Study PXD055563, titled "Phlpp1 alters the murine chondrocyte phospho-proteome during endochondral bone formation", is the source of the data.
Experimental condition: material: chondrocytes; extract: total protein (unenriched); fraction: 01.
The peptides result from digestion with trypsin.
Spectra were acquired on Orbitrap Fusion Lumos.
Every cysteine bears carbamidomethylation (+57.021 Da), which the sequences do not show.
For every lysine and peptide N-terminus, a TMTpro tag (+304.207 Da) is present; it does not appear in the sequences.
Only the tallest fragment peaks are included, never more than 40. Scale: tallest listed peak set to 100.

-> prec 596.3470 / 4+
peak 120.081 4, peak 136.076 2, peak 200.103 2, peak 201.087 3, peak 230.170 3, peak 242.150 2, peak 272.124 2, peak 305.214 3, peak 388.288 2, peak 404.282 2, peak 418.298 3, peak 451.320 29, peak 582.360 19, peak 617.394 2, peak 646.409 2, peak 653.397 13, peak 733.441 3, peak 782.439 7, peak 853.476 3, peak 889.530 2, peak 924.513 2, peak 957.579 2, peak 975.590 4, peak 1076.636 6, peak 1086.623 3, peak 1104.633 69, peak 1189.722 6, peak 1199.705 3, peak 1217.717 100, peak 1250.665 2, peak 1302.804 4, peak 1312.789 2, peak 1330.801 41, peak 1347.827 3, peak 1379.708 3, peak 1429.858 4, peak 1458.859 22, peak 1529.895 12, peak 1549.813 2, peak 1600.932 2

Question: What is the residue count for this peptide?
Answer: 17 residues in total.

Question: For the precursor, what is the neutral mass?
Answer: 2381.359 Da, calculated as (m/z − 1.00728) × 4.

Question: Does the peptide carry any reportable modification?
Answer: No, nothing to report.

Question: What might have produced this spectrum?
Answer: RVAGSVTELIQAAEAMK (99%)

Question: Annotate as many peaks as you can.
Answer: 200.10 internal QA; 201.09 internal AE; 242.15 internal IQ; 272.12 internal AAE; 305.21 tag ion; 451.32 y1; 582.36 y2; 653.40 y3; 782.44 y4; 853.48 y5; 924.51 y6; 957.58 b7-H2O; 975.59 b7; 1076.64 a8; 1086.62 b8-H2O; 1104.63 b8; 1189.72 a9; 1199.71 b9-H2O; 1217.72 b9; 1302.80 a10; 1312.79 b10-H2O; 1330.80 b10; 1458.86 b11; 1529.90 b12; 1600.93 b13

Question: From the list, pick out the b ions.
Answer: b7, b8, b9, b10, b11, b12 and b13.